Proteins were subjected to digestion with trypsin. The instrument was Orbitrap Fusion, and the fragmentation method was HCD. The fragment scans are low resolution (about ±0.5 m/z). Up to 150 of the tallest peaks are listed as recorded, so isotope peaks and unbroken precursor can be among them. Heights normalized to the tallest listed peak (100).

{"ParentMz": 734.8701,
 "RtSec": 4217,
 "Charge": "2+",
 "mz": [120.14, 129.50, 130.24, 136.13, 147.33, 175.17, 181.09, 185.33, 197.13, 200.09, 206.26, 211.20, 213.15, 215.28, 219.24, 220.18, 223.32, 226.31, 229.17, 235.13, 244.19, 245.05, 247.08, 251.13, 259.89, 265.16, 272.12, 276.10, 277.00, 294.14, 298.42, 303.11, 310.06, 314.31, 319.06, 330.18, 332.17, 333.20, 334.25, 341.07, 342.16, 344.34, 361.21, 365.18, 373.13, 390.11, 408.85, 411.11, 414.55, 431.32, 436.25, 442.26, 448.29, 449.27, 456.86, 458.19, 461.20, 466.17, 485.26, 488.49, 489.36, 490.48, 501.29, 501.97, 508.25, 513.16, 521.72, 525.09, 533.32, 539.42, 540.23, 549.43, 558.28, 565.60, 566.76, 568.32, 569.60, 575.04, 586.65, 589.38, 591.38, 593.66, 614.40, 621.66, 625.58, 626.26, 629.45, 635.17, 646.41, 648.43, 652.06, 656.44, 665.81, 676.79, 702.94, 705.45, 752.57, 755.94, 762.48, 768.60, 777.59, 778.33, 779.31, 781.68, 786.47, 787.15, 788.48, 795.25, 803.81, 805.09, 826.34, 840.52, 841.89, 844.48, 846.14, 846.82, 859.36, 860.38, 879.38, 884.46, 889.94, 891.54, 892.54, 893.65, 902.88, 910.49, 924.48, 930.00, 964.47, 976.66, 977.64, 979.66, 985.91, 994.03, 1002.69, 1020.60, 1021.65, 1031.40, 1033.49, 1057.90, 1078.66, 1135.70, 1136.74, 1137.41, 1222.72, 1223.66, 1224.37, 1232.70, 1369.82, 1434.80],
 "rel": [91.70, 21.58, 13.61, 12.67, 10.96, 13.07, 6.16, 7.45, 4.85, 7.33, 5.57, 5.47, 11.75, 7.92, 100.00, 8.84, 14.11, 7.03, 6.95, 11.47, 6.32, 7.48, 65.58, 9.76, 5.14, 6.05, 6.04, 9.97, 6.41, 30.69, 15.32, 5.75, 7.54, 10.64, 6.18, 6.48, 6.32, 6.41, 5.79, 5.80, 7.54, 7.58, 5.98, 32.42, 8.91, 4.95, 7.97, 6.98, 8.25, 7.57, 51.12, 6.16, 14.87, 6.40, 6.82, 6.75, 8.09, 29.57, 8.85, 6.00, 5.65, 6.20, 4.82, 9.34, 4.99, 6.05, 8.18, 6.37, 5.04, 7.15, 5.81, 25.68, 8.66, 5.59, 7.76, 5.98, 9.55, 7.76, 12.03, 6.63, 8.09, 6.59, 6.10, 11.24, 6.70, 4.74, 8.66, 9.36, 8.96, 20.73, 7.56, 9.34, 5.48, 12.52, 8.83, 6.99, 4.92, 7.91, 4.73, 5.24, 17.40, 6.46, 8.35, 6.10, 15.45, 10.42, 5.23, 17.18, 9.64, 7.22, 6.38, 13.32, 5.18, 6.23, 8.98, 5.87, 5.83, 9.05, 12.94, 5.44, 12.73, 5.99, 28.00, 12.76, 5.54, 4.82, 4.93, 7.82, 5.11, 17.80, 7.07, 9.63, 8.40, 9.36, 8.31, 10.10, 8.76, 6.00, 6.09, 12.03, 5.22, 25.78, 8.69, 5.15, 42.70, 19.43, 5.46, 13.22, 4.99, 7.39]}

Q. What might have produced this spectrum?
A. VFSDQDEVIAAFK (99%)

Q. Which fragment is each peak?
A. 120.14 -> imm. F; 147.33 -> y1; 219.24 -> a2; 229.17 -> b2-H2O; 247.08 -> b2; 294.14 -> y2; 365.18 -> y3; 431.32 -> b4-H2O; 436.25 -> y4; 549.43 -> y5; 648.43 -> y6; 777.59 -> y7; 892.54 -> y8; 893.65 -> y8 M+1; 1020.60 -> y9; 1033.49 -> b9; 1135.70 -> y10; 1136.74 -> y10 M+1; 1222.72 -> y11; 1223.66 -> y11 M+1; 1369.82 -> y12

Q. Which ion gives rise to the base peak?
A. The peak at m/z 219.24 belongs to a2, i.e. the first 2 residues (VF), charge 1+, minus CO.